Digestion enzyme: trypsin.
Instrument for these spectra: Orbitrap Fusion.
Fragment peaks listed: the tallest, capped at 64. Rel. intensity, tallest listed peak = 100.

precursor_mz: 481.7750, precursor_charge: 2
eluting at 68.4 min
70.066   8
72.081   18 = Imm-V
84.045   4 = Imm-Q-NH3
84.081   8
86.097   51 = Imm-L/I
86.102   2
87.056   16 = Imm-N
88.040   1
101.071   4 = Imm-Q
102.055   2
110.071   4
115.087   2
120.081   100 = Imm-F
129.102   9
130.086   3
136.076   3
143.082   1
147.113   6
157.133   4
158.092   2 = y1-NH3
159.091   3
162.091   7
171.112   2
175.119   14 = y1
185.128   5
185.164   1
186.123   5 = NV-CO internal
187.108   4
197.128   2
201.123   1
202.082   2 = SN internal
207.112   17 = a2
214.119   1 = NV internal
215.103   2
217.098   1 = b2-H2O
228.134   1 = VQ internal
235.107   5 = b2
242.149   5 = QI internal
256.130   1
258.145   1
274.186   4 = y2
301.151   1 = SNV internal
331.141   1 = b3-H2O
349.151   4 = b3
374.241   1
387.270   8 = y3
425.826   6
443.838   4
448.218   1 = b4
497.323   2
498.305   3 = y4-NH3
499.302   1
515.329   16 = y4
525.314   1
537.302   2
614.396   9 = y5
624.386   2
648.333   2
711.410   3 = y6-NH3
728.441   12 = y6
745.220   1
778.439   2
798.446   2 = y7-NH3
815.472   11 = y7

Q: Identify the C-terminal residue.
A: Arginine, written R.

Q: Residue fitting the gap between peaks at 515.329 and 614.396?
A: The gap amounts to 99.067; the matching residue is valine (V) at residue mass 99.068.

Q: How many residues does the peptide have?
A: It has 8 residues.

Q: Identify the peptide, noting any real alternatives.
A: FSNVQIVR
Confidence in the match: 0.99